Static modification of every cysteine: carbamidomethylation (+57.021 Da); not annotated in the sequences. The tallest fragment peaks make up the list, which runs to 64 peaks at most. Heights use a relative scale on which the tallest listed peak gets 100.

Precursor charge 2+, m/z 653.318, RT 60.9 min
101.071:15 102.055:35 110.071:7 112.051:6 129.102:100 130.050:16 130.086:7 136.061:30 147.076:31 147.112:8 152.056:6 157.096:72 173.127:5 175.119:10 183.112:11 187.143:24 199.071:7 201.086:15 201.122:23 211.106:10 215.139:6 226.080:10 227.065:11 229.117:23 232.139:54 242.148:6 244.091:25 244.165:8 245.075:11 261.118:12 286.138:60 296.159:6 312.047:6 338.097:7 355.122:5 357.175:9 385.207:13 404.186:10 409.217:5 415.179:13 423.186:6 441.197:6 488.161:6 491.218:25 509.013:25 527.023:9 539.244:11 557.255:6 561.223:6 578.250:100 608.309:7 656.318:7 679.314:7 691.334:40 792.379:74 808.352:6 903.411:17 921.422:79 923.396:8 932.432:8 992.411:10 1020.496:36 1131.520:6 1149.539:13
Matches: {"GVQ[Deamidated]VETISSGDGR": 0.99}
Calculated monoisotopic mass: 1304.6208 Da; Cleavages seen: 10 of 12; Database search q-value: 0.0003; Protein: Peptidyl-prolyl cis-trans isomerase FKBP1A (Fkbp1a, Q62658); Residues: 2-14; Neutral mass: 1304.621 Da
Peak assignments: {"175.12": "y1", "232.14": "y2", "404.19": "y4", "491.22": "y5", "578.25": "y6", "691.33": "y7", "792.38": "y8", "921.42": "y9", "1020.50": "y10", "1149.54": "y11", "157.10": "b2", "286.14": "b3", "385.21": "b4", "1131.52": "b12", "561.22": "y6-NH3", "903.41": "y9-H2O", "129.10": "a2", "173.13": "int. IS-CO", "183.11": "int. IS-H2O", "187.14": "int. TI-CO", "201.12": "int. IS", "215.14": "int. TI", "229.12": "int. VQ[Deamidated]", "102.06": "imm E"}

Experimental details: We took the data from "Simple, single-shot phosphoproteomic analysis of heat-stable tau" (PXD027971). Species listed for the study: Macaca mulatta and Rattus norvegicus. Proteolysis: trypsin. Note that the instrument was Q Exactive.